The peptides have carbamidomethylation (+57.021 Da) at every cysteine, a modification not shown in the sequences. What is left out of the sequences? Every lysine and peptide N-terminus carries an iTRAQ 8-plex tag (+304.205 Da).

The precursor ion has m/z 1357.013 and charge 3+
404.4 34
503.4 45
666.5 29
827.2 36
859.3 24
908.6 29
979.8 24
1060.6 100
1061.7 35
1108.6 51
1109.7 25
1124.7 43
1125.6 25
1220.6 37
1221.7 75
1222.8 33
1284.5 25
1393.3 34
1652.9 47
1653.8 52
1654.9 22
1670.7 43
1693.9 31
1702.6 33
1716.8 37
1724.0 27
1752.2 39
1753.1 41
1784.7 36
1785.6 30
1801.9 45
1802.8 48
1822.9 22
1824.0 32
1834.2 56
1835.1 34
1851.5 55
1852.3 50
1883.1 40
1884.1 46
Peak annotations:
1284.5,y10
1716.8,y11
859.3,y11(2+)
1702.6,y29(2+)
404.4,b1
503.4,b2
666.5,b3
908.6,b7
979.8,b8
1108.6,b9
1221.7,b10
1652.9,b14
1724.0,b15
1822.9,b16
1393.3,b22(2+)
1109.7,b9 M+1
1222.8,b10 M+1
1653.8,b14 M+1
Proposed sequence: VVYGGGAAEISCALAVSQEADKCPTLEQYAM[Oxidation]R (90%)
Mods: oxidation on M31
Bond coverage: 12 of 31
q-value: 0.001
Protein match: T-complex protein 1 subunit epsilon (Cct5, Q68FQ0)
Protein positions: 418-449
Observed mass: 4068.017 Da
Order not shown by the fragments: G4-A7, S11-L14, S17-D21, C23-R32

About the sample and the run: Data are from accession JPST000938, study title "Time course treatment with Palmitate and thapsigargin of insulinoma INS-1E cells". Origin (species): Rattus rattus. Conditions of this sample: material: INS-1E insulinoma cells; strain: INS-1E. Peptides were generated by digestion with trypsin. MS/MS on LTQ Orbitrap Velos, fragmentation by CID. Fragment tolerance: 0.5 m/z.